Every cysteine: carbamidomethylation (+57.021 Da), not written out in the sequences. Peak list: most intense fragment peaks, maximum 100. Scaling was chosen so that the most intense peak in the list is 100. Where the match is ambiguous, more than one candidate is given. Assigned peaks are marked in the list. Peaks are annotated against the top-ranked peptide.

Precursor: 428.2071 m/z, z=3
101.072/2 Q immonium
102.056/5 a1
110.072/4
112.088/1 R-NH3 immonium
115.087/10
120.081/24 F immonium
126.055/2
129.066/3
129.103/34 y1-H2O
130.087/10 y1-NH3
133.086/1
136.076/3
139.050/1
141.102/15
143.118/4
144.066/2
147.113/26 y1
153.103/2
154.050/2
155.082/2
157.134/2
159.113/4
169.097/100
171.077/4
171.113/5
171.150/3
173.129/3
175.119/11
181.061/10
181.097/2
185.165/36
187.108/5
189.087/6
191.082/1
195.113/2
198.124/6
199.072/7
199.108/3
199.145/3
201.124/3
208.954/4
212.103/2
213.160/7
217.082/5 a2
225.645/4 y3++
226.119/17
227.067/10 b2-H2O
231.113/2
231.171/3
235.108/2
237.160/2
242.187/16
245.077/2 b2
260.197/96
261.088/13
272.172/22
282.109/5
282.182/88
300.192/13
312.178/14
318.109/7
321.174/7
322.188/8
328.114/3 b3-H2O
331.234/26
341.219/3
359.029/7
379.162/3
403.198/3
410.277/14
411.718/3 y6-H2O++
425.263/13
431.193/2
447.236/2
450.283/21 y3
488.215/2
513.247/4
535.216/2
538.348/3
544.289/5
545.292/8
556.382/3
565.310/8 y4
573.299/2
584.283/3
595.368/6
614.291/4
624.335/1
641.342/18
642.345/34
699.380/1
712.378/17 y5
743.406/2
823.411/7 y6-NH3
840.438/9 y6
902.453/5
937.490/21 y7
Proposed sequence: EDTPQFDFRK
Assignment confidence: confident
Modified residues: none; Calculated monoisotopic mass: 1281.5990 Da; Mass error: +0.4 ppm; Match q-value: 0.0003; Organism: Mus musculus

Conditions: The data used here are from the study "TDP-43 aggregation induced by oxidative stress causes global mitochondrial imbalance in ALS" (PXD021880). Source organism: Mus musculus. Proteins were proteolysed with trypsin. Run on Q Exactive HF. The peak lists were processed by MaxQuant, which moves fragments of known charge to their 1+ m/z.